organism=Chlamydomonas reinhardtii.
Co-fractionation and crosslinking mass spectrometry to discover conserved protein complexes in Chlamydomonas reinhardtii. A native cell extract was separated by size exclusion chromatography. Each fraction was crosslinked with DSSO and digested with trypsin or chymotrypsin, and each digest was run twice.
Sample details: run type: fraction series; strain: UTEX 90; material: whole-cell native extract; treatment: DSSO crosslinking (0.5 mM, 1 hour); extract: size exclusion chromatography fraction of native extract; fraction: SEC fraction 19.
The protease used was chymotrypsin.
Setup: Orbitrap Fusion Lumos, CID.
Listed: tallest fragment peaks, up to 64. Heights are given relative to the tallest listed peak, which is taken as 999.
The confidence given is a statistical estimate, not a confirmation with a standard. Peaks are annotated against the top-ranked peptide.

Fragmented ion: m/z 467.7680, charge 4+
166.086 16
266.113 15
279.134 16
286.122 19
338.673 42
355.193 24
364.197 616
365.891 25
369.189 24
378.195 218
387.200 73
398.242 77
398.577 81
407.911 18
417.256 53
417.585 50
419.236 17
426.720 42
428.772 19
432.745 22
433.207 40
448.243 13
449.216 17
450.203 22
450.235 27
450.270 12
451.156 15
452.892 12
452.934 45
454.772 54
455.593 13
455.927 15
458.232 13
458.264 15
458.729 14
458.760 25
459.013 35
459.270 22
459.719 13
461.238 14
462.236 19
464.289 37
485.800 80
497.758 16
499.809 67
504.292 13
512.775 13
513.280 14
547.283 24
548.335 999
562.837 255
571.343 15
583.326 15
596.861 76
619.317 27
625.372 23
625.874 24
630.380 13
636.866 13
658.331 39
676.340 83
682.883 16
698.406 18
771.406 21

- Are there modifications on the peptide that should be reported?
  Nope.

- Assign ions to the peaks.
  428.772 [y7++], 464.289 [y8++], 499.809 [y9++], 548.335 [y10++], 365.891 [y10+++], 596.861 [y11++], 398.242 [y11+++], 625.372 [y12++], 682.883 [y13++], 455.593 [y13+++], 417.256 [b3], 504.292 [b4], 619.317 [b5], 676.340 [b6], 338.673 [b6++], 387.200 [b7++], 658.331 [b6-H2O], 378.195 [b7-H2O++], 426.720 [b8-H2O++], 462.236 [b9-H2O++], 497.758 [b10-H2O++], 398.577 [y11+++ 13C], 455.927 [y13+++ 13C], 625.874 [y12++ 13C]

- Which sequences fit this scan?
  RFLSDGPPAAVREARLL
Probability: 99%

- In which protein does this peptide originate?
  UDP-glucose:glycoprotein glucosyltransferase (CHLRE_05g233303v5, A0A2K3DRT8), residues 974 to 990.

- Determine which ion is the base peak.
  Assignment for m/z 548.335: y10++, i.e. the last 10 residues (PAAVREARLL), charge 2+.